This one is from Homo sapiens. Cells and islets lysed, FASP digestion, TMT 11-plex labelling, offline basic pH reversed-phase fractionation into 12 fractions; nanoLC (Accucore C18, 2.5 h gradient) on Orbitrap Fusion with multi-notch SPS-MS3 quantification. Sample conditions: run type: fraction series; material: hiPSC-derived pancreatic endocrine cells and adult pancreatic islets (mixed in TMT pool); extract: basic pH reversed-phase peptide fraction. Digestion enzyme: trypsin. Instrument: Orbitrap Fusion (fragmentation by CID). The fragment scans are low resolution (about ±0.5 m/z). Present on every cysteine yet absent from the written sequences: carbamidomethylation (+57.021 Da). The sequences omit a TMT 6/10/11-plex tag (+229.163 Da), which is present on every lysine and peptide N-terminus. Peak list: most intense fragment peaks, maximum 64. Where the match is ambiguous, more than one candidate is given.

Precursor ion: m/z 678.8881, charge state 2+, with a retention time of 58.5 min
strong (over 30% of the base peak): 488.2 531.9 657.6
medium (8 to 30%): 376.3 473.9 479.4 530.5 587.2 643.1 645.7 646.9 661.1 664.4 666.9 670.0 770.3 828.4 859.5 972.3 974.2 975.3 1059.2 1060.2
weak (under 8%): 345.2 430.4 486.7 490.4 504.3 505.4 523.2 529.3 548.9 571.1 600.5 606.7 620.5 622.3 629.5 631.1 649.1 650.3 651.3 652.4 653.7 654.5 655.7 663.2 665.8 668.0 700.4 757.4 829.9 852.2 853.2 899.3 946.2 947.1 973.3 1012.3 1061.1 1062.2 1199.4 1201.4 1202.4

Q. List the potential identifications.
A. DLELGAPVASR (prob. 0.99)

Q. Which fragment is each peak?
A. 529.3 y5, 657.6 y7, 770.3 y8, 899.3 y9, 345.2 b1, 587.2 b3, 700.4 b4, 757.4 b5, 828.4 b6, 430.4 a2, 670.0 p-H2O++

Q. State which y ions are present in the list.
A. y5, y7, y8 and y9.

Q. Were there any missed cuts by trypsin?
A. None present.

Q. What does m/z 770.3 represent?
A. The ion at m/z 770.3 is y8, corresponding to the last 8 residues (LGAPVASR), charge 1+.

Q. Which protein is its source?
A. Protein Shroom3 (SHROOM3, Q8TF72), residues 945 to 955.